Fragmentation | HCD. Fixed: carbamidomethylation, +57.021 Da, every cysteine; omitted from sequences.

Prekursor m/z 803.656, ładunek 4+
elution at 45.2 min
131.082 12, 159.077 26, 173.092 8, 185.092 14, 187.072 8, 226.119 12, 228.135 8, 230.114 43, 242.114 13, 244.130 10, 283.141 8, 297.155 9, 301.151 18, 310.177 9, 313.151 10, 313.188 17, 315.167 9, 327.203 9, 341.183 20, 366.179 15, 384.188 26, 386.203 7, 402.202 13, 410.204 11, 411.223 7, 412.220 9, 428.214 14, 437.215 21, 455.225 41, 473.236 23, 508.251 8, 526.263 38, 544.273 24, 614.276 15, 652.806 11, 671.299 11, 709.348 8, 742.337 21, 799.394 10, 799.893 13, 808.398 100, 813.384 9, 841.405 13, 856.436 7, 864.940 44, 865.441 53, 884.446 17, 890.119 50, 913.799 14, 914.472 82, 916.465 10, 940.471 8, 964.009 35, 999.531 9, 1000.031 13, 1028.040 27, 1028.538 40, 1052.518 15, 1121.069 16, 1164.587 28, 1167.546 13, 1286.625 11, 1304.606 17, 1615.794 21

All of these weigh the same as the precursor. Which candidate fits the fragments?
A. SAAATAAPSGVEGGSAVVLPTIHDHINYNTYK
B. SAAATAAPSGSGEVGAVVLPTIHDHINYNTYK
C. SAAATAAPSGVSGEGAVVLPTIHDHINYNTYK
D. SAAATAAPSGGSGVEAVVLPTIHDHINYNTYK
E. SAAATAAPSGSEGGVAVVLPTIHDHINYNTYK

C

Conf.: 0.99
Marked peaks:
m/z 131.082: a2
m/z 159.077: b2
m/z 173.092: internal AT
m/z 185.092: internal PS
m/z 187.072: internal GE
m/z 226.119: internal AAT-H2O
m/z 228.135: internal IN
m/z 230.114: b3
m/z 242.114: internal PSG
m/z 244.130: internal AAT
m/z 283.141: b4-H2O
m/z 301.151: b4
m/z 310.177: y2
m/z 313.151: internal APSG
m/z 315.167: internal AAAT
m/z 327.203: internal GAVV
m/z 341.183: internal TAAP
m/z 366.179: internal IHD
m/z 384.188: b5-H2O
m/z 402.202: b5
m/z 411.223: y3
m/z 428.214: internal PSGVS
m/z 455.225: b6-H2O
m/z 473.236: b6
m/z 526.263: b7-H2O
m/z 544.273: b7
m/z 652.806: y10²⁺
m/z 671.299: y5-NH3
m/z 709.348: y11²⁺
m/z 799.394: parent-NH3⁴⁺
m/z 799.893: y13-NH3²⁺
m/z 808.398: y13²⁺
m/z 864.940: y14²⁺
m/z 865.441: y14²⁺ iso1
m/z 884.446: b11
m/z 890.119: y25³⁺
m/z 913.799: y26³⁺
m/z 914.472: y15²⁺
m/z 964.009: y16²⁺
m/z 999.531: y17²⁺
m/z 1000.031: y17²⁺ iso1
m/z 1028.040: y18²⁺
m/z 1028.538: y18²⁺ iso1
m/z 1052.518: y8
m/z 1121.069: y20²⁺
m/z 1164.587: y21²⁺
m/z 1167.546: y9
m/z 1304.606: y10
m/z 1615.794: y13